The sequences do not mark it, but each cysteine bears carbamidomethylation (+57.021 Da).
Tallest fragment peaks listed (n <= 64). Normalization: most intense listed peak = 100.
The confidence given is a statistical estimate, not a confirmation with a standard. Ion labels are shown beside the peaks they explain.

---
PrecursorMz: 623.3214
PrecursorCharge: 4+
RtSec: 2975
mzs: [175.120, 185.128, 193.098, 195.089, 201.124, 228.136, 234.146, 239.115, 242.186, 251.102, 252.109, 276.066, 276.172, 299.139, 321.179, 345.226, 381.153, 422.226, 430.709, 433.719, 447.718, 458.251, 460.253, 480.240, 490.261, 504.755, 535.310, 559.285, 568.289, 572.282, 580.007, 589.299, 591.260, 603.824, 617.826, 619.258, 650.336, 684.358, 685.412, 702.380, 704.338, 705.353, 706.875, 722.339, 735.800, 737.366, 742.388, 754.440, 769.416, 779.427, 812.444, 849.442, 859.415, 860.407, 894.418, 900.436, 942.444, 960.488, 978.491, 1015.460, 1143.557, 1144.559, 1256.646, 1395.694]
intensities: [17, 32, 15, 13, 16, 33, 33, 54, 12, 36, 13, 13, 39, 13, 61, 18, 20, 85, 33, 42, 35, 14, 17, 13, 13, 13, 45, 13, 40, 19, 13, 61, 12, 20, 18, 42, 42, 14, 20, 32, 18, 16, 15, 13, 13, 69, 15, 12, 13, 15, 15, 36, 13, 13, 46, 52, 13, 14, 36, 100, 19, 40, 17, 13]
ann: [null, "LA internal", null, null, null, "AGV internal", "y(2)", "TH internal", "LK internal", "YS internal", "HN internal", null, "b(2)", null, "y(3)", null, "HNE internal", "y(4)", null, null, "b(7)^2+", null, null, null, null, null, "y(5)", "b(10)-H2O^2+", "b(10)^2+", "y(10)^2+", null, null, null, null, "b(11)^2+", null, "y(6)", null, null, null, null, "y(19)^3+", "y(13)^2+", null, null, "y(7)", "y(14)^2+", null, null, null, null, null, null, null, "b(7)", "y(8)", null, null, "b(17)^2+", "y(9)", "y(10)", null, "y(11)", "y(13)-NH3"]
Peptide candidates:
#1 FKTHNEHLAGVLKDYSDITSSK [very strong, 99%]
Elemental formula: C110H172N30O36; Theoretical neutral mass: 2489.2551 Da; Explained intensity: 60%; Bonds covered: 16 of 21; Protein: Transcription initiation factor IIE subunit beta (GTF2E2, P29084); Location: 270-291; Taxon: Homo sapiens; Measured neutral mass: 2489.256 Da

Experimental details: Biological source: Homo sapiens. The sample: material: cultured colon cancer cells; method: Q Exactive LC-MS/MS. enzyme=trypsin. Note that fragmentation was by HCD.